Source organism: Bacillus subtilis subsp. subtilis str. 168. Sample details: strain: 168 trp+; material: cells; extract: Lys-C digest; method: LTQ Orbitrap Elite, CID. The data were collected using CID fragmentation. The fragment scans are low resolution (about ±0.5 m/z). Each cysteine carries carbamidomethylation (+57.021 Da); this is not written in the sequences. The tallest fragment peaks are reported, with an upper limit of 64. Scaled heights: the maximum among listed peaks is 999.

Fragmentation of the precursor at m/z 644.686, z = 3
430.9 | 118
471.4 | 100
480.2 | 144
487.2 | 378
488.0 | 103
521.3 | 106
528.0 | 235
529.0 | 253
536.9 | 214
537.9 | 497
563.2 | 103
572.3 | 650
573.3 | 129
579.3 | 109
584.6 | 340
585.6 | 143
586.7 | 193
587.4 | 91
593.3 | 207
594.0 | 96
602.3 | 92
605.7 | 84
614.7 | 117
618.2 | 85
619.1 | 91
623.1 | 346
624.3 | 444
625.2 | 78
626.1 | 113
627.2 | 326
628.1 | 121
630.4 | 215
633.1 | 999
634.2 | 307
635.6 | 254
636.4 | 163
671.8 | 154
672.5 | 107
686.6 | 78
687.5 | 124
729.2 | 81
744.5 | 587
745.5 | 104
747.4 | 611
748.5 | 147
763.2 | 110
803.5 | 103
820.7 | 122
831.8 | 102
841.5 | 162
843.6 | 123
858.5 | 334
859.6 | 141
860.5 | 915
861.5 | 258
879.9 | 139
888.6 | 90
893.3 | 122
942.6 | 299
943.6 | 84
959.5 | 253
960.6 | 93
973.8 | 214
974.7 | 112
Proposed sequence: [+43.0058]-GKYELLLLTNGDPSLQK [about even, 55%] or GK[+43.0058]YELLLLTNGDPSLQK [less likely, 15%]
Precursor neutral mass: 1931.036 Da
Fragment annotation, taking the likeliest candidate: b7 = 860.5, y5 = 572.3, b6 = 747.4, y7 = 744.5, b9^2 = 537.9, b8^2 = 487.2, b11^2 = 623.1, y8 = 858.5, b7+i = 861.5, y9 = 959.5, y10^2 = 536.9, y11^2 = 593.3, b6+i = 748.5, y9^2 = 480.2, y8+i = 859.6, y5+i = 573.3, y6 = 687.5, b7^2 = 430.9, b4 = 521.3, y7+i = 745.5, y9+i = 960.6